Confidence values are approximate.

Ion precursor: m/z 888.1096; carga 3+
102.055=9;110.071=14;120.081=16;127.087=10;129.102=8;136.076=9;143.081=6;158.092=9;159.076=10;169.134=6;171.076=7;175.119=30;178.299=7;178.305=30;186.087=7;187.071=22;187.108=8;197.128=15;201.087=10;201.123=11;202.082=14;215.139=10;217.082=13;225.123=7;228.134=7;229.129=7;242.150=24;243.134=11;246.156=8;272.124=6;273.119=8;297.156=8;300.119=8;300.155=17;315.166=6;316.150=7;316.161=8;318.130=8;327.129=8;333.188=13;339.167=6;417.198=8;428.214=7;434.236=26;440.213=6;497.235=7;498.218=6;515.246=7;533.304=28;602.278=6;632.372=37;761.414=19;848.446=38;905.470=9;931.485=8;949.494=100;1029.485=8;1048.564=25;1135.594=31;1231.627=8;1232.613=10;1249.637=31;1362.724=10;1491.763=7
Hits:
1. GELQSELSNAAAELNSVTSEVVTSAR - 99%
PTMs: none | Chemical formula: C109H184N32O45 | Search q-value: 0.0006 | Protein: Talin-2 (O3P69_000954, A0AAW0UWY4) | Organism: Scylla paramamosain | Precursor neutral mass: 2661.307 Da | Specificity: one end was not made by the enzyme | Order not shown by the fragments: G1-E2, E6-A10
Peak identities: 949.494 y(9) | 848.446 y(8) | 632.372 y(6) | 1135.594 y(11) | 1249.637 y(12) | 175.119 y(1) | 533.304 y(5) | 434.236 y(4) | 1048.564 y(10) | 242.150 internal LQ | 187.071 b(2) | 761.414 y(7) | 300.155 b(3) | 202.082 internal SN | 333.188 y(3) | 217.082 internal SE | 201.123 internal LS | 243.134 internal EL | 215.139 internal EL-CO | 201.087 internal AE | 1362.724 y(13) | 159.076 a(2) | 1232.613 y(12)-NH3 | 158.092 y(1)-NH3 | 102.055 E immonium | 300.119 internal TSE-H2O | 417.198 internal SELS | 297.156 internal LSN-H2O | 273.119 internal SNA | 318.130 internal TSE | 931.485 y(9)-H2O | 1231.627 y(12)-H2O | 1029.485 b(10) | 316.161 y(3)-NH3 | 187.108 internal SV | 246.156 y(2) | 428.214 b(4) | 228.134 internal LN | 186.087 internal NA | 1491.763 y(14) | 229.129 y(2)-NH3 | 515.246 b(5) | 225.123 internal EL-H2O | 497.235 b(5)-H2O | 316.150 internal SEV | 143.081 internal AA | 315.166 internal LSN | 498.218 b(5)-NH3 | 272.124 internal AAE

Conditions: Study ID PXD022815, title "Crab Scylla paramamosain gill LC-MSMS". Source organism: Scylla paramamosain. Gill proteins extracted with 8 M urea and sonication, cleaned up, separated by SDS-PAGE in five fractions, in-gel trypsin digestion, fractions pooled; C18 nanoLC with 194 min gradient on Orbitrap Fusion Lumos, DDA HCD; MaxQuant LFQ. Enzyme used for proteolysis: trypsin. Run on Orbitrap Fusion Lumos, fragmented with HCD.